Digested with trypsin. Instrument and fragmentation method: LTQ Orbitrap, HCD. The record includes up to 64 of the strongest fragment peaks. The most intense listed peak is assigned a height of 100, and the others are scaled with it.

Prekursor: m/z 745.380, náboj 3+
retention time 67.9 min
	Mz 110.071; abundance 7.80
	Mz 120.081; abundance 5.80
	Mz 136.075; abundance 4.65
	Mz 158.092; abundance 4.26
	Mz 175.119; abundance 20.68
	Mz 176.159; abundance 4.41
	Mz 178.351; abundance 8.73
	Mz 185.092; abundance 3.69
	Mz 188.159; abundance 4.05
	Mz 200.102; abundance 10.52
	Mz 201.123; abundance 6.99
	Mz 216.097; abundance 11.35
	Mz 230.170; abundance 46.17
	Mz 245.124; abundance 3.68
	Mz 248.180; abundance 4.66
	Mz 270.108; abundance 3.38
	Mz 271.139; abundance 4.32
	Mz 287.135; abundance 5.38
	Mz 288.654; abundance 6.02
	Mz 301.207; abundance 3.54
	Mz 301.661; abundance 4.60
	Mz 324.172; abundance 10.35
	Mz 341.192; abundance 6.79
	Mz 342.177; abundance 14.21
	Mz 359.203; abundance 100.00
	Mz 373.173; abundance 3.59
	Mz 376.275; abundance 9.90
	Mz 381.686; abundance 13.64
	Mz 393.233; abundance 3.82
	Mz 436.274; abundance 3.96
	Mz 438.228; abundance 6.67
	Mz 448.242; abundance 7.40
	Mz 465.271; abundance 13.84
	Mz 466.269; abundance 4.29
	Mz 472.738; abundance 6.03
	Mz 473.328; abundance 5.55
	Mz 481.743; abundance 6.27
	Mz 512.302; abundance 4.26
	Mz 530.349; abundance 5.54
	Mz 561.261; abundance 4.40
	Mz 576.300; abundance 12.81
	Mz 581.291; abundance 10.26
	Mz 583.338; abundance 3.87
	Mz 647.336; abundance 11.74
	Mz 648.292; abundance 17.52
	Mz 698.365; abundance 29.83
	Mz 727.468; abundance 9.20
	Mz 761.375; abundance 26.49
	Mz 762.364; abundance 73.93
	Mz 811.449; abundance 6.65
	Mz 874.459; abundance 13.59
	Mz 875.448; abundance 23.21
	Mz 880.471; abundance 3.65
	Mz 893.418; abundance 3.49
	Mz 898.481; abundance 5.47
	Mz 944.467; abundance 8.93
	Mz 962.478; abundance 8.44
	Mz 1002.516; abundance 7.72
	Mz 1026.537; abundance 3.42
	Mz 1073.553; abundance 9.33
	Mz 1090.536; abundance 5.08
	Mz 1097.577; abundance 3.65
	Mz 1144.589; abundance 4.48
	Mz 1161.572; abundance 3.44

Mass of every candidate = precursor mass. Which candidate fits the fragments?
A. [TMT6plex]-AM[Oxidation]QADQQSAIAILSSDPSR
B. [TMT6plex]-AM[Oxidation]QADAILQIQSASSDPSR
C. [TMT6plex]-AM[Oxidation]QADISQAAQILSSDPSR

Answer: C
Ion types: b and y; matched: 11 for A, 9 for B and 18 for C.

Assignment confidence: near certain, 99%
Identified fragments:
mz,ion
158.092,y1-NH3
175.119,y1
185.092,int PS
200.102,int QA
201.123,int IS
216.097,int SQ
230.170,intact tag
245.124,y2-NH3
271.139,int QAA
287.135,int SQA
301.207,b1
341.192,y3-H2O
342.177,y3-NH3
359.203,y3
448.242,b2
512.302,b3-CH4SO
561.261,y5
576.300,b3
583.338,b4-CH4SO
647.336,b4
648.292,y6
698.365,b5-CH4SO
761.375,y7
762.364,b5
811.449,b6-CH4SO
874.459,y8
875.448,b6
898.481,b7-CH4SO
944.467,b7-H2O
962.478,b7
1002.516,y9
1026.537,b8-CH4SO
1073.553,y10
1090.536,b8
1097.577,b9-CH4SO
1144.589,y11
1161.572,b9